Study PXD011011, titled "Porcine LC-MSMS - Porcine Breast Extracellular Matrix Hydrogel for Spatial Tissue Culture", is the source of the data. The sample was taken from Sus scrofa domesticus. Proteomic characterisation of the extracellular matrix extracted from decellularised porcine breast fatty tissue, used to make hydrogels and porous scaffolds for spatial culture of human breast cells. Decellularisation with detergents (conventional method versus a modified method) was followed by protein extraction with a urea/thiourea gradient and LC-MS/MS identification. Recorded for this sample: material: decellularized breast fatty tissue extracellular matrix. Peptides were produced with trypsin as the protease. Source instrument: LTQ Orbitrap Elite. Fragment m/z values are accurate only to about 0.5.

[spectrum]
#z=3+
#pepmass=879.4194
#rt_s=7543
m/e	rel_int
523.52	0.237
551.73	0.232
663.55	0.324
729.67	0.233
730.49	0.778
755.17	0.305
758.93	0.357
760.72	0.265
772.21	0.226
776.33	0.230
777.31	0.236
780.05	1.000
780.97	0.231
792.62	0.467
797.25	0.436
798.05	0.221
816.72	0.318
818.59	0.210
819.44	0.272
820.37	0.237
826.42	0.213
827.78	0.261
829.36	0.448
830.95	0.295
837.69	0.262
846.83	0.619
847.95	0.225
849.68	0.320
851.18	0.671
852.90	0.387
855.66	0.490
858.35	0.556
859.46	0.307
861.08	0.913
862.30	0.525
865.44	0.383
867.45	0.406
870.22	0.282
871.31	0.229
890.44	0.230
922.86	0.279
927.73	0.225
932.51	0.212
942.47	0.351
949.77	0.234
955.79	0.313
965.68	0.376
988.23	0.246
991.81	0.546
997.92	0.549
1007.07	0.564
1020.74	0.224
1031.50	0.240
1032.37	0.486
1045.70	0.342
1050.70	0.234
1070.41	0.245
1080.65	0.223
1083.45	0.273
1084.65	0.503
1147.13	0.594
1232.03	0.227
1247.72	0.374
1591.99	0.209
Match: QVEPAVDTSGVQC(cam)YGPGVEGQGVFR
How sure: strong
PTMs: carbamidomethylation on C13; Monoisotopic mass: 2635.2337 Da; Explained intensity: 19%; Neutral mass: 2635.236 Da; Order not shown by the fragments: Q1-V6, T8-S9, G10-V11, Q12-Y14, P16-V18, G20-F24
Fragment annotation: 523.52: y10++, 551.73: y11++, 663.55: y6+, 758.93: b14-H2O++, 777.31: y14++, 792.62: y7+, 855.66: y16++, 922.86: b18++, 949.77: y18++, 1007.07: y19++, 1045.70: y10+, 1083.45: b11+, 1232.03: b24++